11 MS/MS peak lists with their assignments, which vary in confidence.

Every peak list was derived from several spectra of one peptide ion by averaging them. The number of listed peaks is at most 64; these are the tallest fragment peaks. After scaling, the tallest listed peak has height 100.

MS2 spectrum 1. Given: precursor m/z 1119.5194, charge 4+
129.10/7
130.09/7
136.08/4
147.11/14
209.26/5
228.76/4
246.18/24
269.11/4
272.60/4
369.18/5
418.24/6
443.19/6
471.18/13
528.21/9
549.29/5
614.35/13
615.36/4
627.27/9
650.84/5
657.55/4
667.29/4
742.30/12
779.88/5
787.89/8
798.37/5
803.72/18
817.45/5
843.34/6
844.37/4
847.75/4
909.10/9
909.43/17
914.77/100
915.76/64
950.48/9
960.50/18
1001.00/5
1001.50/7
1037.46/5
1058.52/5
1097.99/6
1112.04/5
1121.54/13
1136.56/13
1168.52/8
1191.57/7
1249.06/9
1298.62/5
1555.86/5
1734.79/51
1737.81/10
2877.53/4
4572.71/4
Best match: GADMVAPSGEGAVRC(+57.02)MKM(+15.99)AMHGVDTPIDYLNSHGTSTPVGDVK
How sure: doubtful, 30%
Other possibilities: GADMVAPSGEGAVRC(+57.02)M(+15.99)KMAMHGVDTPIDYLNSHGTSTPVGDVK (doubtful, 25%); GADMVAPSGEGAVRC(+57.02)MKMAM(+15.99)HGVDTPIDYLNSHGTSTPVGDVK (doubtful, 25%); GADM(+15.99)VAPSGEGAVRC(+57.02)MKMAMHGVDTPIDYLNSHGTSTPVGDVK (doubtful, 5%)
Same sequence; the site is what is uncertain.
Organism: Escherichia coli
Ions assigned (top candidate):
129.10	y1-H2O
130.09	y1-NH3
136.08	imm. Y
147.11	y1
246.18	y2
369.18	internal PVGD
418.24	y4
549.29	y11 2+
614.35	y6
615.36	y6 M+1
787.89	y15 2+
803.72	y23 3+
950.48	y18 2+
960.50	y10
1001.00	y19 2+
1001.50	y19 2+ M+1
1058.52	y20 2+
1136.56	y22 2+
1298.62	b14

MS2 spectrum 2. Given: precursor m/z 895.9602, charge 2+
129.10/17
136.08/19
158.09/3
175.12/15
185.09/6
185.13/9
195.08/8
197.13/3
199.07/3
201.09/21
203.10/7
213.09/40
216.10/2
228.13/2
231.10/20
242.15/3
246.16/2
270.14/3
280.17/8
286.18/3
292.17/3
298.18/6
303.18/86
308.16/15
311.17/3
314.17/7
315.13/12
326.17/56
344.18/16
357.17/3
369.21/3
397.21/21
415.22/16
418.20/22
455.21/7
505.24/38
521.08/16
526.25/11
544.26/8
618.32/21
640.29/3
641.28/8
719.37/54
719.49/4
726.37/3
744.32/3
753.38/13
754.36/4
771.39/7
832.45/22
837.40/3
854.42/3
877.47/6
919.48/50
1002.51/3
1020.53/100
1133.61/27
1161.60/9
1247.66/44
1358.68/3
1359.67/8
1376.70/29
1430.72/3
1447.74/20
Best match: ETLAENLTSLTLSN(+0.98)GAR
How sure: confident, 99%
Other possibilities: none found
Calculated monoisotopic mass: 1789.9058 Da | Bond coverage: 15 of 16 | Organism: Escherichia coli | Order taken from the database: E1-T2
Ions assigned:
158.09	y1-NH3
175.12	y1
185.13	internal LA
201.09	internal AE
203.10	a2
213.09	b2-H2O
228.13	internal NL
231.10	b2
246.16	y2
286.18	internal TLA
303.18	y3
314.17	internal LAE
315.13	internal AEN
326.17	b3-H2O
344.18	b3
357.17	internal ENL
397.21	b4-H2O
415.22	b4
418.20	y4
505.24	y5
526.25	b5-H2O
544.26	b5
618.32	y6
640.29	b6-H2O
641.28	b6-NH3
719.37	y7
753.38	b7-H2O
754.36	b7-NH3
771.39	b7
832.45	y8
854.42	b8-H2O
919.48	y9
1020.53	y10
1133.61	y11
1247.66	y12
1358.68	y13-H2O
1359.67	y13-NH3
1376.70	y13
1430.72	y14-NH3
1447.74	y14

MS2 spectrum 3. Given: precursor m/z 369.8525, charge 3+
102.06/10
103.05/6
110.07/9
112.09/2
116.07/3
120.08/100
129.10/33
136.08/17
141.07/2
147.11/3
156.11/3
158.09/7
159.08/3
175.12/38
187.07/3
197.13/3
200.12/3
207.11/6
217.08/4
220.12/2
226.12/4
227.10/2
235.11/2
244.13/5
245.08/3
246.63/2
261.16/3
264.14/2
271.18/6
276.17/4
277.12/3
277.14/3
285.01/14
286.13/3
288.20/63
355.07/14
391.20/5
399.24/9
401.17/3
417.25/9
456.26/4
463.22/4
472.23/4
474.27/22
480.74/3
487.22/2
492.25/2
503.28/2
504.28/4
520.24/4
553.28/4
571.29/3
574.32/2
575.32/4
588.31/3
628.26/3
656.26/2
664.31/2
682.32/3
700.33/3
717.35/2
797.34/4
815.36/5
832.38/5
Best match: FKDENGEIR
How sure: confident, 99%
Other possibilities: none found
Calculated monoisotopic mass: 1106.5356 Da | Bond coverage: 8 of 8 | Order taken from the database: none
Ions assigned:
102.06	imm. E
112.09	imm. R-NH3
120.08	imm. F
158.09	y1-NH3
159.08	internal GE-CO
175.12	y1
187.07	internal GE
200.12	y3-H2O 2+
217.08	internal DE-CO
244.13	internal KD
245.08	internal DE
271.18	y2-NH3
276.17	b2
288.20	y2
391.20	b3
399.24	y3-H2O
417.25	y3
456.26	y4-H2O
472.23	y8-NH3 2+
474.27	y4
480.74	y8 2+
487.22	internal KDEN
492.25	a4
520.24	b4
571.29	y5-NH3
588.31	y5
700.33	y6-NH3
717.35	y6
815.36	y7-NH3
832.38	y7

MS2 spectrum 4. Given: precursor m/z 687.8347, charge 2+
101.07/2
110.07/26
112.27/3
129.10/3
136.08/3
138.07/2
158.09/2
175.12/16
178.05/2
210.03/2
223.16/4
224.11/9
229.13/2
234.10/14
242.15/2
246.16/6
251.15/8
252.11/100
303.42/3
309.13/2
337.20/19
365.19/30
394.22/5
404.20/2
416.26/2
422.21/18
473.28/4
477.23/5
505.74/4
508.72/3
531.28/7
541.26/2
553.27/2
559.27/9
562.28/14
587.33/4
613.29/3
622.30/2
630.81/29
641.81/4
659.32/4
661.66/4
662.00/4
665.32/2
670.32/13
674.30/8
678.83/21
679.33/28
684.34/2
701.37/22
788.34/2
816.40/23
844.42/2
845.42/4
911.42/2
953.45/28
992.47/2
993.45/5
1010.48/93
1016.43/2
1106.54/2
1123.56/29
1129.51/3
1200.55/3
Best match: GGHLGHDNNGGIAR
How sure: confident, 99%
Other possibilities: none found
Calculated monoisotopic mass: 1373.6549 Da | Bond coverage: 13 of 13 | Organism: Escherichia coli | Order taken from the database: none
Ions assigned:
110.07	imm. H
158.09	y1-NH3
175.12	y1
223.16	internal HL-CO
224.11	a3
229.13	y2-NH3
234.10	b3-H2O
242.15	internal GIA
246.16	y2
251.15	internal HL
252.11	b3
337.20	a4
365.19	b4
394.22	a5
404.20	b5-H2O
416.26	y4
422.21	b5
473.28	y5
477.23	y9 2+
505.74	y10 2+
508.72	b11 2+
531.28	a6
541.26	b6-H2O
553.27	y11-H2O 2+
559.27	b6
562.28	y11 2+
587.33	y6
622.30	y12-NH3 2+
630.81	y12 2+
659.32	y13 2+
674.30	b7
678.83	prec-H2O 2+
679.33	prec-NH3 2+
684.34	y7-NH3
701.37	y7
788.34	b8
816.40	y8
953.45	y9
992.47	y10-H2O
993.45	y10-NH3
1010.48	y10
1016.43	b11
1106.54	y11-NH3
1123.56	y11
1129.51	b12
1200.55	b13

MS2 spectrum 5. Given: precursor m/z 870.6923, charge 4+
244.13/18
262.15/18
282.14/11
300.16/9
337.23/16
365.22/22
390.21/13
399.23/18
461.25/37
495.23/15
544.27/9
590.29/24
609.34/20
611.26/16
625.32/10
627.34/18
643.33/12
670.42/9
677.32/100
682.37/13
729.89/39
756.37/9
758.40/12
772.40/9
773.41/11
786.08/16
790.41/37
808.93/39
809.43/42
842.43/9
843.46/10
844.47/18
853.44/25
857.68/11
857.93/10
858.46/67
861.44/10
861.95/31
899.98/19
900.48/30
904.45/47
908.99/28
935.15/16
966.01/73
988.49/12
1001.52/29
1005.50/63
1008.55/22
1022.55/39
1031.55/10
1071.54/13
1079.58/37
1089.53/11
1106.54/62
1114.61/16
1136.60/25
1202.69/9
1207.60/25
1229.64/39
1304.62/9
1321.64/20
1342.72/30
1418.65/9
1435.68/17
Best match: FRSSLGAIQNRLDSAVTNLNN(+0.98)TTTNLSEAQSR
How sure: leaning, 70%
Other possibilities: FRSSLGAIQNRLDSAVTNLN(+0.98)NTTTNLSEAQSR (doubtful, 30%)
Same sequence; the site is what is uncertain.
Ions assigned (top candidate):
262.15	y2
390.21	y3
461.25	y4
590.29	y5
677.32	y6
729.89	b13 2+
758.40	b21 3+
772.40	y7-H2O
773.41	b14 2+
790.41	y7
808.93	b15 2+
809.43	b15 2+ M+1
858.46	b16 2+
899.98	b17-H2O 2+
900.48	b17-NH3 2+
904.45	y8
908.99	b17 2+
935.15	b26 3+
966.01	b18 2+
1005.50	y9
1022.55	b19 2+
1079.58	b20 2+
1106.54	y10
1207.60	y11
1304.62	y12-H2O
1418.65	y13-H2O

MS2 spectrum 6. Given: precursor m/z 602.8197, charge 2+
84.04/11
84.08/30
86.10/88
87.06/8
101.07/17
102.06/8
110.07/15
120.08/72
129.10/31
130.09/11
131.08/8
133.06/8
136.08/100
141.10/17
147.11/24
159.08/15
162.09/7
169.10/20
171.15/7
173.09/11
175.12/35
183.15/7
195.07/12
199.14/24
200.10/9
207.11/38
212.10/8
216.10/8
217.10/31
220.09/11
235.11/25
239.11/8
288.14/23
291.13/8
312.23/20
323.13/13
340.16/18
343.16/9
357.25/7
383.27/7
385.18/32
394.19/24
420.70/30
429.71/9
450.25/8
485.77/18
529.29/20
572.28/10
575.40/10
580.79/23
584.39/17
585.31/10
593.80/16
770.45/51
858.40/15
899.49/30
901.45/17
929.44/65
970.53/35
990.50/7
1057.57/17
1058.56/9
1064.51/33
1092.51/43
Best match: FSAEGEARPLK
How sure: confident, 99%
Other possibilities: none found
Calculated monoisotopic mass: 1203.6248 Da | Bond coverage: 7 of 10 | Organism: Escherichia coli | Order taken from the database: G5-E6, A7-R8, P9-L10
Ions assigned:
84.04	imm. E-H2O
84.08	imm. K-NH3
86.10	imm. L/I
102.06	imm. E
120.08	imm. F
129.10	y1-H2O
130.09	y1-NH3
147.11	y1
207.11	a2
217.10	b2-H2O
235.11	b2
288.14	b3-H2O
357.25	y3
450.25	y8 2+
485.77	y9 2+
529.29	y10 2+
584.39	y5
770.45	y7
899.49	y8
970.53	y9
1057.57	y10
1058.56	y10 M+1

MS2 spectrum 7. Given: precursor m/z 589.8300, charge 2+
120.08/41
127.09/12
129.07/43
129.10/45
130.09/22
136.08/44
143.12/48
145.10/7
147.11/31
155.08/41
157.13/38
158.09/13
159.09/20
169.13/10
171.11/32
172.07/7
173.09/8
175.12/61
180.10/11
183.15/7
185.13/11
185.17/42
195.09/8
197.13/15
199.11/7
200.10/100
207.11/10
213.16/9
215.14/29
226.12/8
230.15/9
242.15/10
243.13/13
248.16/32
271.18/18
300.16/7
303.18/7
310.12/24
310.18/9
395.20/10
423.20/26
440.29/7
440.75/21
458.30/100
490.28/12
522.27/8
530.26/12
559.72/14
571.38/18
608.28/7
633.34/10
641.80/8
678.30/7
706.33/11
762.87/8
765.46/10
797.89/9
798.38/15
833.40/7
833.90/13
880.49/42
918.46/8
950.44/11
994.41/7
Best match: GAAVN(+0.98)GHLPLTK
How sure: confident, 99%
Other possibilities: none found
Calculated monoisotopic mass: 1177.6455 Da | Bond coverage: 8 of 11 | Order taken from the database: G1-A2, G6-H7, P9-L10
Ions assigned:
129.07	b2
129.10	y1-H2O
130.09	y1-NH3
147.11	y1
200.10	b3
230.15	y2-H2O
242.15	internal AAV
248.16	y2
310.12	internal N(+0.98)GH
423.20	internal N(+0.98)GHL
440.29	y4-H2O
440.75	y8 2+
458.30	y4
490.28	y9 2+
571.38	y5
608.28	b7
765.46	y7
880.49	y8

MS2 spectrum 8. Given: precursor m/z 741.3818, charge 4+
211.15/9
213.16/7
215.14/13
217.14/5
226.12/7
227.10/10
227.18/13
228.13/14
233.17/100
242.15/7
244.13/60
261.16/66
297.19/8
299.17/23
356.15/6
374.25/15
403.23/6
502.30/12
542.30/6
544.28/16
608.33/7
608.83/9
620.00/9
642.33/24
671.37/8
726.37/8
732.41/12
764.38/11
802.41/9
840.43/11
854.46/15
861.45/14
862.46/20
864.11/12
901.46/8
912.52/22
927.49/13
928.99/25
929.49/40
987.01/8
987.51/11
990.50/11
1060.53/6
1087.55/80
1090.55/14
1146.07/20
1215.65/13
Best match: FLLANLN(+0.98)GFDPAKDMVKPEEMVVLDR
How sure: fairly confident, 85%
Other possibilities: none found
Calculated monoisotopic mass: 2961.4980 Da | Bond coverage: 11 of 25 | Organism: Escherichia coli | Order taken from the database: F1-L2, A4-L6, N7-D10, P11-V16, M21-V22, L24-R26
Ions assigned:
213.16	internal VL
227.10	internal PE
227.18	internal LL
228.13	internal NL
233.17	a2
244.13	internal KD
261.16	b2
297.19	internal PAK
299.17	internal LAN
356.15	internal PEE
374.25	b3
403.23	y3
502.30	y4
542.30	b5-NH3
544.28	y9 2+
608.33	y10 2+
608.83	y10 2+ M+1
642.33	internal PAKDMV
732.41	y6
764.38	y20 3+
861.45	y7
901.46	y24 3+
928.99	y16 2+
929.49	b17-H2O 2+
987.01	b18 2+
987.51	b18 2+ M+1
990.50	y8
1087.55	y9
1146.07	y20 2+
1215.65	y10

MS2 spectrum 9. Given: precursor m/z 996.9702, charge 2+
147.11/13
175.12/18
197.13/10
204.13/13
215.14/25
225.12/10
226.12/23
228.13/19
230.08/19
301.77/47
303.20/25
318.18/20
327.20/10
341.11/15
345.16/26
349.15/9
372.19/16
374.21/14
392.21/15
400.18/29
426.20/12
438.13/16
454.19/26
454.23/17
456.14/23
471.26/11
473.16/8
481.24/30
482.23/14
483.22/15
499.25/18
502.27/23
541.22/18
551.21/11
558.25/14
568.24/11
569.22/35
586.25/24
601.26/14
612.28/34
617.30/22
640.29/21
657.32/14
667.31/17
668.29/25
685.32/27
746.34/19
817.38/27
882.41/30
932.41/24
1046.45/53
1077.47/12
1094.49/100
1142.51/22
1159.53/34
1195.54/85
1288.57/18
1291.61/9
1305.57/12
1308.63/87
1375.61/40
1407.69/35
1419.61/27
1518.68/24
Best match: GEN(+0.98)GNLVITPDGNVMYNGK
How sure: fairly confident, 95%
Other possibilities: none found
Calculated monoisotopic mass: 1991.9259 Da | Bond coverage: 11 of 18 | Organism: Escherichia coli | Order taken from the database: G1-N5, P10-D11, G12-V14
Ions assigned:
147.11	y1
197.13	internal IT-H2O
204.13	y2
215.14	internal IT
228.13	internal NL
318.18	y3
327.20	internal NLV
341.11	b4-H2O
345.16	internal NVM
400.18	internal N(+0.98)GNL
456.14	b5-NH3
473.16	b5
481.24	y4
483.22	internal PDGNV
558.25	a6
568.24	b6-H2O
569.22	b6-NH3
586.25	b6
612.28	y5
657.32	a7
667.31	b7-H2O
668.29	b7-NH3
685.32	b7
882.41	y8
1077.47	y10-NH3
1094.49	y10
1195.54	y11
1291.61	y12-NH3
1308.63	y12
1407.69	y13

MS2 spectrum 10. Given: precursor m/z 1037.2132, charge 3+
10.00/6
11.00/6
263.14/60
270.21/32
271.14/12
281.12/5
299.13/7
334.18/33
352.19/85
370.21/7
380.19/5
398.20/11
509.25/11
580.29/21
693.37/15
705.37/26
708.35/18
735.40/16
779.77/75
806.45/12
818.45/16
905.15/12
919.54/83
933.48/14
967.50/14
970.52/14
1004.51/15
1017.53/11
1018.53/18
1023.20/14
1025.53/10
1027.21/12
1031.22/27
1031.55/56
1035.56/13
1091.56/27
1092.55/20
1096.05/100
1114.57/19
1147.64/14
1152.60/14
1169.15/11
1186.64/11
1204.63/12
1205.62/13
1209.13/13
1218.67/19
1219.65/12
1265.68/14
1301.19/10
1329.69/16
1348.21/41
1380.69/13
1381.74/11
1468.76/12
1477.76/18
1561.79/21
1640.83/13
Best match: GGSPVPYDRILASRMGAYAIDLLLAGYGGR
How sure: fairly confident, 90%
Other possibilities: none found
Calculated monoisotopic mass: 3108.6179 Da | Bond coverage: 13 of 29 | Organism: Escherichia coli | Order taken from the database: G1-P4, P6-D8, R9-R14, M15-A17, I20-D21, Y27-R30
Ions assigned:
271.14	a4
281.12	b4-H2O
299.13	b4
370.21	a5
380.19	b5-H2O
398.20	b5
509.25	y5
580.29	y6
693.37	y7
735.40	b14 2+
806.45	y8
919.54	y9
933.48	y18-H2O 2+
1017.53	y10-NH3
1031.22	prec-H2O 3+
1031.55	prec-NH3 3+
1096.05	b21 2+
1147.64	y11
1152.60	b22 2+
1169.15	y22 2+
1209.13	b23 2+
1218.67	y12
1265.68	b24 2+
1301.19	b25 2+
1329.69	b26 2+
1348.21	y25-NH3 2+
1381.74	y13
1640.83	y16

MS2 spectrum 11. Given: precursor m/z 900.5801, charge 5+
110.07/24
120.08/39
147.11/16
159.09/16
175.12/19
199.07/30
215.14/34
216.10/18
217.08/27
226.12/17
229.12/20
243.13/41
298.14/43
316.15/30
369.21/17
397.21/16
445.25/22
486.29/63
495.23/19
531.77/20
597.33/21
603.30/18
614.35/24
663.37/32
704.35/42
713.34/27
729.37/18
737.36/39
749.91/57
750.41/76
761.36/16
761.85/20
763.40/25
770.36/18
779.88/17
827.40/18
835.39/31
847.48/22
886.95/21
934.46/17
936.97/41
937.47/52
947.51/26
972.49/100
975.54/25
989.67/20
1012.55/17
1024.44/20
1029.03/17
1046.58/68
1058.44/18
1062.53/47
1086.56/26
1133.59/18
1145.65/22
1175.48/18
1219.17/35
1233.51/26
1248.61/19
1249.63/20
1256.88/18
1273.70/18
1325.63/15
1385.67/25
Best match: ESVVEWLMTN(+0.98)HPHDC(+57.02)PVC(+57.02)EEGGN(+0.98)C(+57.02)HLQDMTVMTGHSFR
How sure: tentative, 60%
Other possibilities: none found
Ions assigned:
110.07	imm. H
120.08	imm. F
159.09	imm. W
175.12	y1
199.07	b2-H2O
217.08	b2
298.14	b3-H2O
316.15	b3
397.21	b4-H2O
603.30	y5
704.35	y6
835.39	y7
934.46	y8

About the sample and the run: The sample analysed here came from Escherichia coli. Acquired with HCD fragmentation.